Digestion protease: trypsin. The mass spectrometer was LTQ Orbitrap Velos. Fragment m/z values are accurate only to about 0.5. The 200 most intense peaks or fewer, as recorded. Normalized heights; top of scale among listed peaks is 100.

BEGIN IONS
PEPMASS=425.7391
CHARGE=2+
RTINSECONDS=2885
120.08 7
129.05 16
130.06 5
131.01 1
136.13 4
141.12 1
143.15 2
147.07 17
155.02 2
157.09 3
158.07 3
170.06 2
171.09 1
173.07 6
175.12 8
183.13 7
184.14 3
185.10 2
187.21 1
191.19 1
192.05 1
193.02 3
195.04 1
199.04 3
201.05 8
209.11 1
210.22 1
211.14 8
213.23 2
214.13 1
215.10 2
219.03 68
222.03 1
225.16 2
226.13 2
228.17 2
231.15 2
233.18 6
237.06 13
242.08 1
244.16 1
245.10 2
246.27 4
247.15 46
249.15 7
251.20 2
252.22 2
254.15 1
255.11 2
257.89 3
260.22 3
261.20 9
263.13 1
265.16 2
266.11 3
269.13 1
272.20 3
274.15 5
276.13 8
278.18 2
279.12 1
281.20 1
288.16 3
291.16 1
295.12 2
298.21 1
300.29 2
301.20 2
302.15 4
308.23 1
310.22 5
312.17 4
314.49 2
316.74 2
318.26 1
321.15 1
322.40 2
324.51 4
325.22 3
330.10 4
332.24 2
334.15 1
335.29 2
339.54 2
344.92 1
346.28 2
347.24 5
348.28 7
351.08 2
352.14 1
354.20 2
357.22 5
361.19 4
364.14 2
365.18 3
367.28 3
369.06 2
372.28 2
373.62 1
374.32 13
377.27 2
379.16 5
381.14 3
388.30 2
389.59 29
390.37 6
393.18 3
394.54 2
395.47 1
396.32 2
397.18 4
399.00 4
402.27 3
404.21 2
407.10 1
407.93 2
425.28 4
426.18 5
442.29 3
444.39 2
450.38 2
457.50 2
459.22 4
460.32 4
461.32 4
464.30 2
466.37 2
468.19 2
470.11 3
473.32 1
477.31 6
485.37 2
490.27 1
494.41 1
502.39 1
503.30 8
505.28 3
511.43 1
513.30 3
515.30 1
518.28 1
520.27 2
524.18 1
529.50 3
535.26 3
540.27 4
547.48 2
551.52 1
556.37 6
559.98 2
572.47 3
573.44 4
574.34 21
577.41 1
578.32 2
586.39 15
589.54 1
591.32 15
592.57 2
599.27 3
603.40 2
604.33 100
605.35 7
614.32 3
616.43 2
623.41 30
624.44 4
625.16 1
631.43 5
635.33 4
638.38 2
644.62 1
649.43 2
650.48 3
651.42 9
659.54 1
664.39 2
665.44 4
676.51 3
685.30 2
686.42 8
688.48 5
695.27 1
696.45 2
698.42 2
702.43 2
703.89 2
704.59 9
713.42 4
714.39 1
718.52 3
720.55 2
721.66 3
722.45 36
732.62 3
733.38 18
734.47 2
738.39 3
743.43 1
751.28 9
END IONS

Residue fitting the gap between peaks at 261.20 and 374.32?
The match is leucine or isoleucine (L/I): gap 113.12, residue mass 113.08.

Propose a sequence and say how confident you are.
VFTEINK
Confidence: confident

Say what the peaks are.
m/z 120.08: imm. F
m/z 129.05: y1-H2O
m/z 147.07: y1
m/z 219.03: a2
m/z 247.15: b2
m/z 261.20: y2
m/z 348.28: b3
m/z 374.32: y3
m/z 459.22: b4-H2O
m/z 477.31: b4
m/z 503.30: y4
m/z 586.39: y5-H2O
m/z 604.33: y5
m/z 605.35: y5 M+1
m/z 733.38: y6-H2O
m/z 751.28: y6

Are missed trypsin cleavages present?
The peptide contains none.

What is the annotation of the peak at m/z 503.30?
m/z 503.30: y4, the last 4 residues (EINK), charge 1+.

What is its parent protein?
Multifunctional fusion protein (CGC21_23120, A0A451EJM4), residues 278 to 284 (not unique: other genes encoding it, 1).